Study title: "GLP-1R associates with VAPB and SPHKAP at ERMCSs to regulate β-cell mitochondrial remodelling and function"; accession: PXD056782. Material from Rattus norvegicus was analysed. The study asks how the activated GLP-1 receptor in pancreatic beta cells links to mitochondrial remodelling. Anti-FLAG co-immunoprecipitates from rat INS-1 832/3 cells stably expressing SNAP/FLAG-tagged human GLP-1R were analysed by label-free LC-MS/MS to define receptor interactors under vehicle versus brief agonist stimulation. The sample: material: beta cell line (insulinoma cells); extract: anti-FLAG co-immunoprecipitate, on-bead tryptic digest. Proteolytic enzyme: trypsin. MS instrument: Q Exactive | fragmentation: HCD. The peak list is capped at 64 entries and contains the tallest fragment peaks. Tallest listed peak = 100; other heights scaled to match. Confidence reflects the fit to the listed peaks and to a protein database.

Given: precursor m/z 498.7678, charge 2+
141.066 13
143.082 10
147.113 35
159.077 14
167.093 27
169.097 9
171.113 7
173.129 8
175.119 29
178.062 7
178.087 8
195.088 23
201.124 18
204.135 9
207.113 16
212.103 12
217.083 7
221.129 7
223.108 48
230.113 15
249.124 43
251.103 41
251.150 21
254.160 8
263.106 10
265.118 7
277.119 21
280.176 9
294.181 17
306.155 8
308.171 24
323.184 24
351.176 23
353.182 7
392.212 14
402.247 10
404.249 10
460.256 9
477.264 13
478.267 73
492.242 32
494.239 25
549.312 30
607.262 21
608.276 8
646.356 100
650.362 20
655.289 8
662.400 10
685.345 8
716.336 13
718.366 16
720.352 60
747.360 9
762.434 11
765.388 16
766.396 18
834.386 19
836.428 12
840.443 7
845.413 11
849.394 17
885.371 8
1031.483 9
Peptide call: (+43.01)-IGHPAPSFK
Probability correct: 0.90
Modifications: carbamylation on the N-terminus
Calculated mass: 995.5189 Da
Error: +2.2 ppm
Cleavages seen: 7 of 8
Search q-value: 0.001
Observed mass: 995.521 Da
Explained peaks: y1 (147.113), y2 (294.181), y4 (478.267), y5 (549.312), y6 (646.356), y7^2 (392.212), y8 (840.443), b3 (351.176), y4-H2O (460.256), y7-NH3 (766.396), b7-H2O (685.345), a3 (323.184), internal HPA (306.155), internal PAPS (353.182)